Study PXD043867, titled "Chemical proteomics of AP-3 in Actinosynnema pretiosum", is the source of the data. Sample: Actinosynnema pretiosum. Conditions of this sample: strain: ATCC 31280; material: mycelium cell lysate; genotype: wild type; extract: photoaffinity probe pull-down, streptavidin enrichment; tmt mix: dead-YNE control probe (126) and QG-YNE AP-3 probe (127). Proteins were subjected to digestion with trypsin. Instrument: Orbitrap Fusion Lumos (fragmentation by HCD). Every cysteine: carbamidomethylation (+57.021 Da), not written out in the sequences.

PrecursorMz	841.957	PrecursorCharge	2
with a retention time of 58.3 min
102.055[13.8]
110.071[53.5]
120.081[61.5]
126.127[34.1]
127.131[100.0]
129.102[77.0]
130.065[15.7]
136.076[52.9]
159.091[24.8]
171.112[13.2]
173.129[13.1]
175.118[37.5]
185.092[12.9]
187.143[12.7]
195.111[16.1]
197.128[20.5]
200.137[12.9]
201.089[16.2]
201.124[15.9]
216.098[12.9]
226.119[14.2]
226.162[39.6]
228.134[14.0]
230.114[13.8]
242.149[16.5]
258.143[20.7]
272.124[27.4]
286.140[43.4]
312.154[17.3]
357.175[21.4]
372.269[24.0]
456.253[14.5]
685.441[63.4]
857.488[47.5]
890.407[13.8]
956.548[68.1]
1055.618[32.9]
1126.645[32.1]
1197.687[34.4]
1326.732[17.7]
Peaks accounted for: y1 175.118; y7 685.441; y9 857.488; y10 956.548; y11 1055.618; y12 1126.645; y13 1197.687; y14 1326.732; b3 286.140; b4 357.175; a3 258.143; int(GLA) 242.149; int(AEA) 272.124; Imm-E 102.055
Putative peptide: DGLAEAAVVGDLAALAAR
Assignment confidence: high, 99%
Mods: none
Calculated mass: 1681.8999 Da
Intensity explained: 40%
Backbone bonds with an ion: 9 of 17
From protein: DUF349 domain-containing protein (KCV87_13245, A0AA45R6J5)
Position in protein: 122-139
Neutral mass: 1681.899 Da
Residues the ladder does not order: D1-L3, G10-D11, L12-A17